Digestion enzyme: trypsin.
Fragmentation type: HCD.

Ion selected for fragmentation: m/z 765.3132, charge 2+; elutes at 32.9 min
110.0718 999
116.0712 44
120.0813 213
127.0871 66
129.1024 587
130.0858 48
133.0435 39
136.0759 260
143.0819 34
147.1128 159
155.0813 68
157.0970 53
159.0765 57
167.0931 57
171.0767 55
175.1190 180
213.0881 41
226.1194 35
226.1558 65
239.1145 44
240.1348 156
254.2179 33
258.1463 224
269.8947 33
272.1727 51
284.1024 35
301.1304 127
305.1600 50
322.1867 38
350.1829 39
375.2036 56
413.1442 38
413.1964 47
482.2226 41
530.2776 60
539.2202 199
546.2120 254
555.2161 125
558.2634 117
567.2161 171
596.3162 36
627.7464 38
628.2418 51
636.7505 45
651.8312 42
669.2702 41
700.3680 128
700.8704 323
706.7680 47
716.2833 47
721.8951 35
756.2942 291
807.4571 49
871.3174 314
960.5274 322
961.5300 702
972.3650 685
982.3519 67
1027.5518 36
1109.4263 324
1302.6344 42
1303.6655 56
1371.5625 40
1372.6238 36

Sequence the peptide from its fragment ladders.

In neutral form, the 2+ precursor at m/z 765.3132 has a mass of 1528.612 Da.

y series, read from the C-terminus, starting from water plus a proton (19.018):
y1 175.1190: +156.1012 = R
y2 322.1867: +147.0677 = F
y3 482.2226: +160.0359 = C(+57.02)
y5 756.2942: +274.0716 = a gap consistent with C(+57.02) + N
y6 871.3174: +115.0232 = D
y7 972.3650: +101.0476 = T
y8 1109.4263: +137.0613 = H
Final y -> MH+: 420.19 = residues not identified by this step

The b-ion series, read from the N-terminus, with a start of 1.007 (one proton):
b(n) 157.0970: +156.0897 = a gap consistent with R, or G + V
b(n) 258.1463: +101.0493 = T
b(n) 558.2634: +300.1171 = a gap consistent with H + Y, or N + W

Between the cleavages of b 258.1463 and y 1109.4263, by the precursor mass: 163.05 = Y

Combined: [gap 156.0897]TYHTD[gap 274.0716]C(cam)FR. These steps give only the mass of each gap.

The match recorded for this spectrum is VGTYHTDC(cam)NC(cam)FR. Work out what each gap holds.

156.0897 = VG (calculated 156.090)
274.0716 = C(cam)N (calculated 274.074)
Calculated mass 1528.619 Da; observed 1528.612 Da.

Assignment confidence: high, 90%
Identified fragments: [(110.0718, "imm. H"), (120.0813, "imm. F"), (129.1024, "a2"), (133.0435, "imm. C(cam)"), (136.0759, "imm. Y"), (157.0970, "b2"), (159.0765, "int. GT"), (175.1190, "y1"), (239.1145, "int. HT"), (240.1348, "b3-H2O"), (258.1463, "b3"), (301.1304, "int. YH"), (305.1600, "y2-NH3"), (322.1867, "y2"), (482.2226, "y3"), (546.2120, "y8-H2O++"), (555.2161, "y8++"), (558.2634, "b5"), (627.7464, "y9-H2O++"), (628.2418, "y9-NH3++"), (636.7505, "y9++"), (756.2942, "y5"), (871.3174, "y6"), (972.3650, "y7"), (1109.4263, "y8")]